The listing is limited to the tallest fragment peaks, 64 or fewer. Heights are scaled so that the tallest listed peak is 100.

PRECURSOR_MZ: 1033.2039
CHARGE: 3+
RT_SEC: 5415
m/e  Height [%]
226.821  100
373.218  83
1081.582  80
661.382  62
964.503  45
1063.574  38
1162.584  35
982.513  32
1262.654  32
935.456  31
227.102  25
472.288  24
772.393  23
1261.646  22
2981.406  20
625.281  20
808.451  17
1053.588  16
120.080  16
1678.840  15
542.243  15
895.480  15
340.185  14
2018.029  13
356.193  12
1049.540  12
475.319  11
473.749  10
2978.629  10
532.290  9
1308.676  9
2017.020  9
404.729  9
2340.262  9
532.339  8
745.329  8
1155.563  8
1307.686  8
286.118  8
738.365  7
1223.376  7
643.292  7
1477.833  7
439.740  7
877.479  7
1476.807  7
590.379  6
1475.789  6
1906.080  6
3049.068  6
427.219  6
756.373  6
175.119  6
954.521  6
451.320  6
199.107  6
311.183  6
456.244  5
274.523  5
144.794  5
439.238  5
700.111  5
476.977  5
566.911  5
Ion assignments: {"175.12": "y1 +R", "373.22": "y3 +PT", "472.29": "y4 +V", "772.39": "y7 +GNE", "935.46": "y8 +Y", "1162.58": "y10 +NL", "1261.65": "y11 +V", "1475.79": "y13 +TL", "2017.02": "y18", "475.32": "b2 +[+304.2071]-GL", "532.34": "b3 +G", "661.38": "b4 +E", "808.45": "b5 +F", "895.48": "b6 +S", "982.51": "b7 +S", "1081.58": "b8 +V", "1307.69": "b10 +PE", "356.19": "y3-NH3", "1049.54": "y19-H2O++", "877.48": "b6-H2O", "964.50": "b7-H2O", "1063.57": "b8-H2O", "954.52": "a7", "1053.59": "a8", "199.11": "int(PT)", "227.10": "int(PE)", "340.19": "int(PEI)", "427.22": "int(PEIS)", "542.24": "int(PEISD)", "643.29": "int(PEISDT)", "120.08": "Imm-F", "1262.65": "y11 isotope", "2018.03": "y18 isotope"}
Candidates, best first:
  [+304.2071]-GLGEFSSVPEISDTLVNLYGNEVPTR (very high)
Mods: a TMTpro tag on the N-terminus | Calculated monoisotopic mass: 3096.5940 Da | Error: -1.3 ppm | Matched intensity: 69% | Cleavages seen: 16 of 25 | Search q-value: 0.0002 | Order taken from the database: G1-L2, P9-E10, I11-D13, T14-L15, N17-L18, G20-E22, P24-T25

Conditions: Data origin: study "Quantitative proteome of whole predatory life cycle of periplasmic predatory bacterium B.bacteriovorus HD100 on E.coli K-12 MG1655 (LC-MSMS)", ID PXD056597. Taxon: Bdellovibrio bacteriovorus HD100. The peptides come from proteins digested with trypsin. What were the spectra measured on? Orbitrap Fusion Lumos.